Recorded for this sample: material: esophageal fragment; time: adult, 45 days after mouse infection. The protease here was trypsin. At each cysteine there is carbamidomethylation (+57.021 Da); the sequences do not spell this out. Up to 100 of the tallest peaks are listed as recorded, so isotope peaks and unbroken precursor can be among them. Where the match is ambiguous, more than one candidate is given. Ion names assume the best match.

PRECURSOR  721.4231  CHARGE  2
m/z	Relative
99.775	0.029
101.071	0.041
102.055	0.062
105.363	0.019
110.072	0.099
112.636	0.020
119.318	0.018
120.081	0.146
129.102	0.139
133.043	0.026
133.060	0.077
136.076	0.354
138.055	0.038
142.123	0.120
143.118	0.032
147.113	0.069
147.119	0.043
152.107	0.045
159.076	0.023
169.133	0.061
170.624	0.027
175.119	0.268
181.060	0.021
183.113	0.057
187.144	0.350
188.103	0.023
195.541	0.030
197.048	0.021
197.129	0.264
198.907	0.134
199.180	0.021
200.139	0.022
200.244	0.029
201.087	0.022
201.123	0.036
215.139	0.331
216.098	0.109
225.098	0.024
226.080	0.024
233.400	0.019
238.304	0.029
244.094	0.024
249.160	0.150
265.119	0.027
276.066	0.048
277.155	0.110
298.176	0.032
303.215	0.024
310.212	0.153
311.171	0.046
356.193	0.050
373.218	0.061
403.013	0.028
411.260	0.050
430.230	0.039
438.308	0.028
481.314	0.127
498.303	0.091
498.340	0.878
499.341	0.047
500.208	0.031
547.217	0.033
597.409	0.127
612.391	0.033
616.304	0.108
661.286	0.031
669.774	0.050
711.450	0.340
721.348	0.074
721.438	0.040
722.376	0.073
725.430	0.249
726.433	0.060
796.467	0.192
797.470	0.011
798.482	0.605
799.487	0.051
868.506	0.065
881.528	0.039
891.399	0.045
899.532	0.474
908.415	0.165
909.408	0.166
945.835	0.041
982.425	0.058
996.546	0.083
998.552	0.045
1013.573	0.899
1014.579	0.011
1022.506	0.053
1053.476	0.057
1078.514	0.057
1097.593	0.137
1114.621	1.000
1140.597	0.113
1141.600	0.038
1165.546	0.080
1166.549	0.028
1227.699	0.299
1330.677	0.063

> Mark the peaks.
175.119 -> y1+; 498.340 -> y4+; 597.409 -> y5+; 711.450 -> y6+; 798.482 -> y7+; 899.532 -> y8+; 1013.573 -> y9+; 1114.621 -> y10+; 1227.699 -> y11+; 215.139 -> b2+; 481.314 -> y4-NH3+; 881.528 -> y8-H2O+; 996.546 -> y9-NH3+; 1097.593 -> y10-NH3+; 197.129 -> b2-H2O+; 310.212 -> b3-H2O+; 411.260 -> b4-H2O+; 187.144 -> a2+; 188.103 -> int(TN-CO); 216.098 -> int(TN); 311.171 -> int(NVP); 430.230 -> int(TLTN); 499.341 -> y4+ isotope; 799.487 -> y7+ isotope; 1014.579 -> y9+ isotope

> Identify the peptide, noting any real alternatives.
LTLTNTSNVPIIR (prob. 0.99)

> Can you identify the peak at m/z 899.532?
mz=899.532; ion=y8+; description=the last 8 residues (TSNVPIIR), charge 1+

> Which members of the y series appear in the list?
y1, y4, y5, y6, y7, y8, y9, y10 and y11.

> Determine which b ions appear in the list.
b2.

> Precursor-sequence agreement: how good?
The theoretical value, m/z 721.4223, yields a relative error of +1.1 ppm.